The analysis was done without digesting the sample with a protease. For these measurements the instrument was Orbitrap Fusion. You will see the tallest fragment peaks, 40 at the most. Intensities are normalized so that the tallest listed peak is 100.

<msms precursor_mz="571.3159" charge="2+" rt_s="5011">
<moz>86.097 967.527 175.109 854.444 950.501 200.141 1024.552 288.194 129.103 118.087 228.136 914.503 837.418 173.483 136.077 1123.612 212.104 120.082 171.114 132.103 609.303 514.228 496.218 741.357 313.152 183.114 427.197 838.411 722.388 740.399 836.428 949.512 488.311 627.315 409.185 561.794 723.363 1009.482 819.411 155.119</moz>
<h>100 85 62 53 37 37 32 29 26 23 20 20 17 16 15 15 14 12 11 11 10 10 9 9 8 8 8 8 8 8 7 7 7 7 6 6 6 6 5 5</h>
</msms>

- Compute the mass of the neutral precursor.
  With 1.00728 as the proton mass, (m/z − 1.00728) × 2 = 1140.617 Da.

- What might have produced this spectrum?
  NLPNTNSILGV (98%)

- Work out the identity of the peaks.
  118.087 = y(1) | 175.109 = y(2) | 288.194 = y(3) | 488.311 = y(5) | 914.503 = y(9) | 228.136 = b(2) | 741.357 = b(7) | 854.444 = b(8) | 967.527 = b(9) | 1024.552 = b(10) | 836.428 = b(8)-18 | 837.418 = b(8)-17 | 949.512 = b(9)-18 | 950.501 = b(9)-17 | 200.141 = a(2) | 171.114 = internal-LG | 212.104 = internal-PN | 313.152 = internal-PNT | 427.197 = internal-PNTN | 514.228 = internal-PNTNS | 627.315 = internal-PNTNSI | 86.097 = imm L/I

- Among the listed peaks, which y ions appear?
  y1, y2, y3, y5 and y9.

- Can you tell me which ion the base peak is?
  The signal at m/z 86.097 corresponds to imm L/I, namely the immonium ion of leucine or isoleucine.

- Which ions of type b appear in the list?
  b2, b7, b8, b9 and b10.

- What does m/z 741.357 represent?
  m/z 741.357 is due to b(7), that is, the first 7 residues (NLPNTNS), charge 1+.